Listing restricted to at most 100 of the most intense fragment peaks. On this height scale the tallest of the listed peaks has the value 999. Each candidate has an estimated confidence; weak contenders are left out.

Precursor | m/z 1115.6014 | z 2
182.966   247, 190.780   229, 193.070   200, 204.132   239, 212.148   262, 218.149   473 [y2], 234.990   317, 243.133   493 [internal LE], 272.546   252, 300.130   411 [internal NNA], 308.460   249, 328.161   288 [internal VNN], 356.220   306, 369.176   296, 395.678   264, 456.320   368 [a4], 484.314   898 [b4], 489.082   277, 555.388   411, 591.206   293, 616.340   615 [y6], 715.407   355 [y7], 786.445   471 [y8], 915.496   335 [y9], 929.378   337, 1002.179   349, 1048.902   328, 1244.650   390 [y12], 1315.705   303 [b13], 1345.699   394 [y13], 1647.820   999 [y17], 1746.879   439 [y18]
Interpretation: KLEIVGSSATSIEEAVNNAVAK 90%
PTMs: none; Chemical formula: C95H164N26O35; Precursor error: +1.3 ppm; Intensity explained: 60%; Bond coverage: 9 of 21; Protein match: Dodecin (CT2229, Q8KAD4); Residues: 8-29; Taxon: Chlorobaculum tepidum; Observed mass: 2229.188 Da; Order taken from the database: K1-I4, G6-A9, S11-E13, N17-V20, A21-K22

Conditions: The sample analysed here came from Chlorobaculum tepidum TLS. Sample conditions: material: whole cell lysate; time: 20 hours post incubation. The proteins had been digested by trypsin. Fragmentation: HCD.